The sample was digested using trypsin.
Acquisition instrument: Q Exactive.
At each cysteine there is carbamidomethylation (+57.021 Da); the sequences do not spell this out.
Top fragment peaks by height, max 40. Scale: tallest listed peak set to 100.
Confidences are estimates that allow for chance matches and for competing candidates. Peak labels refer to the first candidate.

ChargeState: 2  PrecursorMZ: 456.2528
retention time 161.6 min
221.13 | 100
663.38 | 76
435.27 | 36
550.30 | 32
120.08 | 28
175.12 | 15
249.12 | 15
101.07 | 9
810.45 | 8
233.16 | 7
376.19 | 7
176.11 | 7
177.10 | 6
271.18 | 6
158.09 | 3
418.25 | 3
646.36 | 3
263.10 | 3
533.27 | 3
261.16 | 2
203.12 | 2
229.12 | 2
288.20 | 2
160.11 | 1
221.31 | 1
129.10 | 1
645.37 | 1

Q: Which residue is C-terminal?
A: Arginine (R)

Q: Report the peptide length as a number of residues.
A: Peptide length = 7 residues.

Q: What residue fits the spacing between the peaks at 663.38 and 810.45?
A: The interval measures 147.07 and matches phenylalanine (F), residue mass 147.07.

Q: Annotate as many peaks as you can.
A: 175.12 y1+ +R; 288.20 y2+ +L; 435.27 y3+ +F; 550.30 y4+ +D; 663.38 y5+ +L; 810.45 y6+ +F; 249.12 b2+ +TF; 158.09 y1-NH3+; 271.18 y2-NH3+; 418.25 y3-NH3+; 533.27 y4-NH3+; 645.37 y5-H2O+; 646.36 y5-NH3+; 221.13 a2+; 229.12 internal LD; 233.16 internal FL-CO; 261.16 internal FL; 263.10 internal DF; 376.19 internal FLD; 120.08 imm F

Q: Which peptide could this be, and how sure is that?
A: TFLDFLR - 0.99

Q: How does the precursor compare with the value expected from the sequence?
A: Theoretical m/z = 456.2529, thus error = -0.2 ppm.

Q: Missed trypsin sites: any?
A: No site was missed.